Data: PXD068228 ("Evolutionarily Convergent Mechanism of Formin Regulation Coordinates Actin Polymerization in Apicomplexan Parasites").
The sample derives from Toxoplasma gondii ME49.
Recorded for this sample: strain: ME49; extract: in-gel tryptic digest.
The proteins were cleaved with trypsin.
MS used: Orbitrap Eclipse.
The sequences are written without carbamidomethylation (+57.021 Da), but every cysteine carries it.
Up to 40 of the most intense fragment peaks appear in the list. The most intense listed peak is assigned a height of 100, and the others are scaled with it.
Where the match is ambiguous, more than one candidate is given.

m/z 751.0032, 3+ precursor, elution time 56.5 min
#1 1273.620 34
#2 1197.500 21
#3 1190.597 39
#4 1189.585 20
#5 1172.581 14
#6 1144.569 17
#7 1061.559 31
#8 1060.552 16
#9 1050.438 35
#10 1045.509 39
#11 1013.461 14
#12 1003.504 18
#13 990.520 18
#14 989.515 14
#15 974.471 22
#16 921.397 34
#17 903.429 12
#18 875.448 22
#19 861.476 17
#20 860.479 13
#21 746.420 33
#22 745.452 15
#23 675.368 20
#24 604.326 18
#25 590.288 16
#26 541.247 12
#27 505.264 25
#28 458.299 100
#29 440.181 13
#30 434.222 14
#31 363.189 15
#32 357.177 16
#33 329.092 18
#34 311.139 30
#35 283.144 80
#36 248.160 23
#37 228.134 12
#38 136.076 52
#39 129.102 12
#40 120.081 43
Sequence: ECGLVETGDTGEQEAAVAASEK
How sure: probable
Runners-up: n/a
Mods: only the fixed ones
Elemental formula: C90H147N25O40S
Monoisotopic mass: 2249.9958 Da
Bond coverage: 8 of 21
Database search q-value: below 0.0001
Protein match: AP2 domain transcription factor AP2XI-4 (AP2XI4, A0A125YUE1)
Protein positions: 1131-1152
Organism: Toxoplasma gondii
Annotation: y1-H2O 129.10 | b3-H2O 329.09 | y3 363.19 | y4 434.22 | y5 505.26 | b5-H2O 541.25 | y6 604.33 | y7 675.37 | y9 875.45 | y10 1003.50 | y12 1189.59
Another precursor seems to contribute: YFEAEDSTVPITK, charge 2, m/z 750.37; its peaks: y2 248.16 | b2 311.14 | b3 440.18 | y4 458.30 | y8 860.48 | y9 989.52 | y10 1060.55